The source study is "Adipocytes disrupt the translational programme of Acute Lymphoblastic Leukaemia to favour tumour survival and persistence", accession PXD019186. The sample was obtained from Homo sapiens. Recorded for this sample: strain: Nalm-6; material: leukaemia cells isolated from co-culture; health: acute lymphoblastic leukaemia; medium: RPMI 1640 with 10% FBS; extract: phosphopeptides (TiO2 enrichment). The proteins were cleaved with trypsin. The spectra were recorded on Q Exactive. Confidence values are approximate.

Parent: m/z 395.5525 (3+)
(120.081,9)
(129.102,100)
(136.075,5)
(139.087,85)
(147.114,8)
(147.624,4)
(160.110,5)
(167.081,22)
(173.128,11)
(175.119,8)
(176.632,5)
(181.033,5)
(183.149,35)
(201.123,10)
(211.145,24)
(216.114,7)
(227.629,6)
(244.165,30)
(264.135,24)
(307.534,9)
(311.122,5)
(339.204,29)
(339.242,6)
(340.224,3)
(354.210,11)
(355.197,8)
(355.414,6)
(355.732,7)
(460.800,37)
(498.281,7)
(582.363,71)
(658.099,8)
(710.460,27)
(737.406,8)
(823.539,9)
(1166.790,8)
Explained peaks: y1-18 = 129.102, y1 = 147.114, b2-98 = 167.081, y2 = 244.165, b3-98 = 264.135, y8^3 = 307.534, internal PIQ = 339.204, y3-18 = 354.210, y3-17 = 355.197, y6^2 = 355.732, y8^2 = 460.800, y5 = 582.363, y6 = 710.460, y7 = 823.539
ID: S[Phospho]PPLKPIQPK
Estimated confidence: 99%
Close rivals: -
Mods: phosphorylation on S1
Elemental formula: C52H90N13O16P
Share of listed intensity explained: 59%
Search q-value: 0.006
Residues the ladder does not order: S1-P2, P6-Q8